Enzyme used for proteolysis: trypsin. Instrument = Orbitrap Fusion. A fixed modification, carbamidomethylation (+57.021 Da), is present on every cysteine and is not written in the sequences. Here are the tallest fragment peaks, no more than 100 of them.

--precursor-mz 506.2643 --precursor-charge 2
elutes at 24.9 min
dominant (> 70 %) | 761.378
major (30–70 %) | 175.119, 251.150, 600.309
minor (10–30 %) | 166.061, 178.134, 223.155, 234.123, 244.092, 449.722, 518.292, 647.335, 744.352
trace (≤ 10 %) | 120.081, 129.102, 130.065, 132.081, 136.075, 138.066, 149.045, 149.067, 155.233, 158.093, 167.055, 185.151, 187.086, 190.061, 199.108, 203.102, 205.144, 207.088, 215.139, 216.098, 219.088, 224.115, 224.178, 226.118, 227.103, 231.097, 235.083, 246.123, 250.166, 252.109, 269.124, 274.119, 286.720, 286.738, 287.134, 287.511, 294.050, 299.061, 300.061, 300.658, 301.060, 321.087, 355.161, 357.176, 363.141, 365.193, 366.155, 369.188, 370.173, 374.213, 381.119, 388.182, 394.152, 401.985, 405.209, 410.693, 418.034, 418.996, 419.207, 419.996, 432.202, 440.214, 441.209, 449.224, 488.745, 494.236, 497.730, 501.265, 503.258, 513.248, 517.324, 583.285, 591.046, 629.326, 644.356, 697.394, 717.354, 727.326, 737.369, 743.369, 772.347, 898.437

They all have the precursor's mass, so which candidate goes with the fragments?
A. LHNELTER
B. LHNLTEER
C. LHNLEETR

Option: A; peptide: LHNELTER. Matching the b and y ions to the spectrum gives 11 for A, 8 for B and 9 for C.

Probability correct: 99%
Explained peaks: 175.119: y1 | 405.209: y3 | 518.292: y4 | 647.335: y5 | 761.378: y6 | 898.437: y7 | 449.722: y7 2+ | 251.150: b2 | 365.193: b3 | 494.236: b4 | 419.207: b7 2+ | 158.093: y1-NH3 | 287.134: y2-NH3 | 388.182: y3-NH3 | 501.265: y4-NH3 | 629.326: y5-H2O | 743.369: y6-H2O | 744.352: y6-NH3 | 441.209: y7-NH3 2+ | 410.693: b7-NH3 2+ | 223.155: a2 | 203.102: int(TE-CO) | 215.139: int(LT) | 216.098: int(NE-CO) | 224.115: int(HN-CO) | 231.097: int(TE) | 244.092: int(NE) | 252.109: int(HN) | 357.176: int(NEL)